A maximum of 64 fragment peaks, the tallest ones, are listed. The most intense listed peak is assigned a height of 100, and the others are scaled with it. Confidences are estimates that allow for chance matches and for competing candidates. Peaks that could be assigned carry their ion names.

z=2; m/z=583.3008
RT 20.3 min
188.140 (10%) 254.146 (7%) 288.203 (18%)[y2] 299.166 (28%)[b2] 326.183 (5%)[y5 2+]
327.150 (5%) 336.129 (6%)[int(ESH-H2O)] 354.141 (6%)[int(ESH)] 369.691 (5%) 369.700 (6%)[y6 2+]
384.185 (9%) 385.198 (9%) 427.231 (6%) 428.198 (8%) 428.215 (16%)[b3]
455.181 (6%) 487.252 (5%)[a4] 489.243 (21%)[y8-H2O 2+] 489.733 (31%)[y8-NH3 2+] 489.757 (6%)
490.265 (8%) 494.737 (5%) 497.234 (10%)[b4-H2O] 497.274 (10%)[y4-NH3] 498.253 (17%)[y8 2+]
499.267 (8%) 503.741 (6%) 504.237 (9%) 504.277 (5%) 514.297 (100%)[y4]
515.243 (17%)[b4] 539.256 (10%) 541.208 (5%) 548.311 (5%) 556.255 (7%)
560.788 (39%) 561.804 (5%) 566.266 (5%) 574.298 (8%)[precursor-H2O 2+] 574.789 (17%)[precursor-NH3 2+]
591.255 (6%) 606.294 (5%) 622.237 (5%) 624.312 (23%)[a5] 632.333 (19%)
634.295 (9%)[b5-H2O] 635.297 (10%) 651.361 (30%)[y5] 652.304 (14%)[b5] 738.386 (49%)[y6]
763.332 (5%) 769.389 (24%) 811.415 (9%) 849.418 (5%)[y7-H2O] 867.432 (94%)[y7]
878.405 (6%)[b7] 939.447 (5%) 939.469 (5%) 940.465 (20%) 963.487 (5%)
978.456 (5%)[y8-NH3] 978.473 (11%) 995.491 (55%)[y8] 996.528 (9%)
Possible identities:
1. [Carbamidomethyl]-IQESHPELR (90%)
Chemical formula: C49H80N16O17
Mass error: -1.4 ppm
Share of listed intensity explained: 65%
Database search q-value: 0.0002
Order not fixed by the main ion series: P6-E7, L8-R9

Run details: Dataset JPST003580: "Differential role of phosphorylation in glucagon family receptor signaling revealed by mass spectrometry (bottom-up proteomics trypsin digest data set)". The material is from Homo sapiens. Sample details: strain: FreeStyle 293-F; material: cells; treatment: biotinylated GCGR agonist; dose: 1 µM; time: 10 min. The enzyme used for digestion was trypsin.